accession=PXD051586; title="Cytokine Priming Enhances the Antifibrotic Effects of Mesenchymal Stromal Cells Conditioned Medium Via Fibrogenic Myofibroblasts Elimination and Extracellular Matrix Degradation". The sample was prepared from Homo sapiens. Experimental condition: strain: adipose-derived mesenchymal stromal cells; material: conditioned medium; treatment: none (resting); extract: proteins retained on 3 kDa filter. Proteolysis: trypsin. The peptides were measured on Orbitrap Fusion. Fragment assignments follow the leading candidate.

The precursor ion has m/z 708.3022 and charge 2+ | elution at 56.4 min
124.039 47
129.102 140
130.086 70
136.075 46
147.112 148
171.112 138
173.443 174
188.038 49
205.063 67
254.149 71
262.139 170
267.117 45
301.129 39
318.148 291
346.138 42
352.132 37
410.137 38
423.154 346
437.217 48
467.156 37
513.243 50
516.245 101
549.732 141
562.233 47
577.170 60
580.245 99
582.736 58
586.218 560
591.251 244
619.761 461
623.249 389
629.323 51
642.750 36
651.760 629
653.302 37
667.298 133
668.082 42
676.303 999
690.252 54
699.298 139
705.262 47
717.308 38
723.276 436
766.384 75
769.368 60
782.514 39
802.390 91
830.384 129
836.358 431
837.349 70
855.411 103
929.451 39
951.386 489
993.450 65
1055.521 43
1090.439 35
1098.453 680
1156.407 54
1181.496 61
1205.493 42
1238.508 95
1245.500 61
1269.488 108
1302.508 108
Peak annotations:
147.112	y1
262.139	y2
423.154	y3
586.218	y4
723.276	y5
836.358	y6
951.386	y7
1098.453	y8
549.732	y8^2
1245.500	y9
623.249	y9^2
1302.508	y10
651.760	y10^2
171.112	b2
318.148	b3
580.245	b5
830.384	b7
993.450	b8
1269.488	b10
129.102	y1-18
130.086	y1-17
705.262	y5-18
1181.496	y9-64
591.251	y9-64^2
1238.508	y10-64
619.761	y10-64^2
642.750	y10-18^2
254.149	b3-64
516.245	b5-64
562.233	b5-18
766.384	b7-64
929.451	b8-64
1205.493	b10-64
802.390	a7
676.303	precursor-64^2
699.298	precursor-18^2
205.063	int(GM[Oxidation])
301.129	int(HY)
352.132	int(GM[Oxidation]F)
410.137	int(M[Oxidation]FD)
467.156	int(GM[Oxidation]FD)
513.243	int(FDLH)
577.170	int(HYC[Carboxymethyl]D)
136.075	imm(Y)
First choice: LGM[Oxidation]FDLHYC[Carboxymethyl]DK 99%
Molecular formula: C62H90N14O20S2
Monoisotopic mass: 1414.5897 Da
Bonds covered: 10 of 10
Protein: Alpha-1-antiproteinase (SERPINA1, P34955)
Protein positions: 246-256
Measured neutral mass: 1414.590 Da
Stretches of unproven order: none